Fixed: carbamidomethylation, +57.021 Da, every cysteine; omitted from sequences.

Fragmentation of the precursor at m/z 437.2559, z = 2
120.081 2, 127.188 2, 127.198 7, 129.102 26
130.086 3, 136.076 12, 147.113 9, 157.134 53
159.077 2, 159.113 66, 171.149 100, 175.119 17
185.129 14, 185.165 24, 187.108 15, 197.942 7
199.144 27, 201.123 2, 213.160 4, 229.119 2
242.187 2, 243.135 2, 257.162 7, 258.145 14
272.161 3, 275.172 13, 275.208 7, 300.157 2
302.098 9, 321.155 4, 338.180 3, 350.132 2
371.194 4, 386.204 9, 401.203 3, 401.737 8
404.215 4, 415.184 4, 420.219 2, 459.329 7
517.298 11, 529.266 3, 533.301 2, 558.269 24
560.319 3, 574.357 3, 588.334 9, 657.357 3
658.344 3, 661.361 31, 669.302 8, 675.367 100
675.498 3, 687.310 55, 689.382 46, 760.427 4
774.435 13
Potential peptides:
  VVSALEQK	99%
Formula: C38H68N10O13
Monoisotopic mass: 872.4967 Da
Mass error: +0.6 ppm
Bond coverage: 7 of 7
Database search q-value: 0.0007
Measured neutral mass: 872.497 Da
Marked peaks: y1-18 (129.102), y1-17 (130.086), y1 (147.113), a2 (171.149), b2 (199.144), y2-18 (257.162), y2-17 (258.145), int(SAL) (272.161), y2 (275.172), int(LEQ) (371.194), y3-18 (386.204), int(SALE) (401.203), y3 (404.215), y4 (517.298), y5 (588.334), y6-18 (657.357), y6-17 (658.344), y6 (675.367), y7 (774.435)

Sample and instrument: Enzymatic digestion was performed using trypsin. Fragmentation type: HCD.